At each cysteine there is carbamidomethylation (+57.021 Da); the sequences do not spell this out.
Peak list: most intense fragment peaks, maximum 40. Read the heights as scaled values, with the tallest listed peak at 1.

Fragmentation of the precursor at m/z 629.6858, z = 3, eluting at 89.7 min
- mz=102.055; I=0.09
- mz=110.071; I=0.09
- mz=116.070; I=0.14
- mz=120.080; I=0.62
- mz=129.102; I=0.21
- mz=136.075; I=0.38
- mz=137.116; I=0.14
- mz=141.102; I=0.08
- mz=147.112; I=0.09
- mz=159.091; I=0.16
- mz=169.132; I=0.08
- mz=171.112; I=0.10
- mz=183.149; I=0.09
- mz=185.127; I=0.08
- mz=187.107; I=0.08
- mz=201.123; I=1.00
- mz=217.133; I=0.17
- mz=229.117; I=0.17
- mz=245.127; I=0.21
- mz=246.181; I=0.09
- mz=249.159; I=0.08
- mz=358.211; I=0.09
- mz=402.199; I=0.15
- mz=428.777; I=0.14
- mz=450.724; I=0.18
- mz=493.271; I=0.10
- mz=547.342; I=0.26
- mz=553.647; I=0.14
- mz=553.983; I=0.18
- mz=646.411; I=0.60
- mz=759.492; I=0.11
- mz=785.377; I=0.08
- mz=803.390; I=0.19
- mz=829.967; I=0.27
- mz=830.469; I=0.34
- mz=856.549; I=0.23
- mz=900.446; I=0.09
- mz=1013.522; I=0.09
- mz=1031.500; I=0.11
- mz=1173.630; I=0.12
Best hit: DLPFLKSDDPIVTSLVK
Posterior probability: 0.99
Calculated mass: 1886.0401 Da
Error: -2.4 ppm
Matched intensity: 68%
Peak assignments:
147.112	y1
246.181	y2
547.342	y5
646.411	y6
759.492	y7
856.549	y8
428.777	y8^2+
1173.630	y11
829.967	y15^2+
553.647	y15^3+
229.117	b2
1031.500	b9
129.102	y1-H2O
201.123	a2
217.133	int(PF-CO)
245.127	int(PF)
358.211	int(LPF)
120.080	F immonium
553.983	y15^3+ isotope
830.469	y15^2+ isotope

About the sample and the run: Sample source (organism): Homo sapiens. Sample details: extract: whole proteome; method: triplex SILAC (light/medium/heavy), basic reversed-phase fractionation, Q Exactive; silac mix: light lenalidomide 1 uM, medium lenalidomide 10 uM, heavy DMSO; fraction: 19. Protein cleavage by trypsin. These are HCD spectra.